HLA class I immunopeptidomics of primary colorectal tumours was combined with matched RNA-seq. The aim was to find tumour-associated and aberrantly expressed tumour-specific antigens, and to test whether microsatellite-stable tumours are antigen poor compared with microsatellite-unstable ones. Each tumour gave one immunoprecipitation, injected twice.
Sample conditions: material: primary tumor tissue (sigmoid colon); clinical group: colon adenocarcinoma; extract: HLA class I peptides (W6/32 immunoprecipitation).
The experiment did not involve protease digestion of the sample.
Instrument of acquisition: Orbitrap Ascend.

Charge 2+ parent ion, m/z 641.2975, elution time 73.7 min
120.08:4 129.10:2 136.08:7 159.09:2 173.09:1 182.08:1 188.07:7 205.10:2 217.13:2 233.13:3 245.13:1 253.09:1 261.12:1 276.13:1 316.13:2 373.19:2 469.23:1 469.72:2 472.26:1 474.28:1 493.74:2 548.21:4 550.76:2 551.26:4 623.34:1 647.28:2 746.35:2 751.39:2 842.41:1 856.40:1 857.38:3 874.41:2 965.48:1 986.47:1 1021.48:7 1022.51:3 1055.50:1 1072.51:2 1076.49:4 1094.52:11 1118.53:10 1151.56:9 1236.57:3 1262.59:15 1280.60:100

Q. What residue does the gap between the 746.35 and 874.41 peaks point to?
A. Spacing 128.06 -> glutamine (Q), residue mass 128.06.

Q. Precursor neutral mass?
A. (m/z − 1.00728) × 2 = 1280.580 Da.

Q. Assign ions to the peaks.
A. 120.08 imm. F, 136.08 imm. Y, 182.08 y1, 233.13 a2, 261.12 b2, 373.19 int. PFQ, 472.26 int. PFQV, 493.74 b8²⁺, 548.21 y4, 550.76 b9²⁺, 551.26 y9-NH3²⁺, 647.28 y5, 746.35 y6, 856.40 y7-H2O, 857.38 y7-NH3, 874.41 y7, 986.47 b8, 1021.48 y8, 1118.53 y9

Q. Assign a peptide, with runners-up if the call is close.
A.
1. YPFQVVHDNY 99%
Probable co-eluting peptide: EERDGVRFSW (2+), giving 205.10 y1, 751.39 y6, 842.41 b7, 1022.51 y8, 1151.56 y9